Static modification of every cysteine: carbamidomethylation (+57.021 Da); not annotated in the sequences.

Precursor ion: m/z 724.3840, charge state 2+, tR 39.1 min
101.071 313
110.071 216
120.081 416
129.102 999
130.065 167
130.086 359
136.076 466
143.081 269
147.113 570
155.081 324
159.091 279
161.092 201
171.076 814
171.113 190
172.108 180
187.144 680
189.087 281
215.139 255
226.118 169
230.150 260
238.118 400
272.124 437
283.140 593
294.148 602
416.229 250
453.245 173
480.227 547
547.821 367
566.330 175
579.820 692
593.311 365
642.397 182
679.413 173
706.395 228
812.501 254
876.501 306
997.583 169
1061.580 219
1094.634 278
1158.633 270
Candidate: TSTPGQGLLLWM(ox)K
Posterior probability: 0.99
Elemental formula: C65H106N16O19S; Calculated monoisotopic mass: 1446.7541 Da; Error: -0.4 ppm; Backbone bonds with an ion: 9 of 12; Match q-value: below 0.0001; Protein match: Thiamine-binding periplasmic protein (tbpA, B6EPV6); Position in protein: 171-183
Peak assignments: 101.071 [immonium Q]; 129.102 [y1-H2O]; 130.086 [y1-NH3]; 147.113 [y1]; 155.081 [int(PG)]; 159.091 [immonium W]; 161.092 [a2]; 171.076 [b2-H2O]; 171.113 [int(GL)]; 189.087 [b2]; 230.150 [y2-CH4SO]; 272.124 [b3-H2O]; 283.140 [int(PGQ)]; 294.148 [y2]; 416.229 [y3-CH4SO]; 453.245 [int(PGQGL)]; 480.227 [y3]; 547.821 [y10-CH4SO(2+)]; 566.330 [int(PGQGLL)]; 579.820 [y10(2+)]; 593.311 [y4]; 642.397 [y5-CH4SO]; 706.395 [y5]; 812.501 [y7-CH4SO]; 876.501 [y7]; 997.583 [y9-CH4SO]; 1061.580 [y9]; 1094.634 [y10-CH4SO]; 1158.633 [y10]

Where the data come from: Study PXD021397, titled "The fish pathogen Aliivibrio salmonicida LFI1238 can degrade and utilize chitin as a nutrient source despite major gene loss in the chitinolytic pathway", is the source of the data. Organism of origin: Aliivibrio salmonicida LFI1238. Peptides were generated by digestion with trypsin. The peptide ions were fragmented by HCD; the mass spectrometer was Q Exactive.